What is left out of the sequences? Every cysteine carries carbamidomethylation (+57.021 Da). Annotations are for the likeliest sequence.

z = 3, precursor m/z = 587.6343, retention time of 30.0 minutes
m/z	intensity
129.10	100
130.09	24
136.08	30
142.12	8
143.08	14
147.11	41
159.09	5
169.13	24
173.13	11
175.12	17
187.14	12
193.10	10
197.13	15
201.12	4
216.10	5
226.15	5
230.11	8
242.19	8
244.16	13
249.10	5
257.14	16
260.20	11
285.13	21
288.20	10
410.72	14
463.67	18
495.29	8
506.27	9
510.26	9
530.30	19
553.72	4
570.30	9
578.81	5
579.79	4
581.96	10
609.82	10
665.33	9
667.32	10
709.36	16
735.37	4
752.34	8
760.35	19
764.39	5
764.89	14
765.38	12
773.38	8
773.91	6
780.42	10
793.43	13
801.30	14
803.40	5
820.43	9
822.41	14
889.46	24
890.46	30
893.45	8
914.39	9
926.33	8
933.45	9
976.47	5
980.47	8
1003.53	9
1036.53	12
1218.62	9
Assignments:
  147.11 y_1+ +K
  933.45 y_10+
  667.32 y_14++
  760.35 y_15++ +W
  242.19 b_2+ +KL
  129.10 y_1-H2O+
  130.09 y_1-NH3+
  570.30 b_11-H2O++
  581.96 precursor-NH3+++
  159.09 imm. W
Ranked matches:
1. KLWGVDEGGSKDEGGVK (strong)
Modifications: none | Chemical formula: C76H121N21O27 | Monoisotopic mass: 1759.8741 Da | Explained intensity: 28% | Backbone bonds with an ion: 4 of 16 | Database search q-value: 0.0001 | Order not fixed by the main ion series: K1-L2, G4-E7, G8-V16

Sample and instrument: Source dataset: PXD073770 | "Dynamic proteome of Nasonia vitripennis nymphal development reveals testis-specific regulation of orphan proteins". Sample from Nasonia vitripennis. The proteins had been digested by trypsin. The instrument used was Q Exactive HF.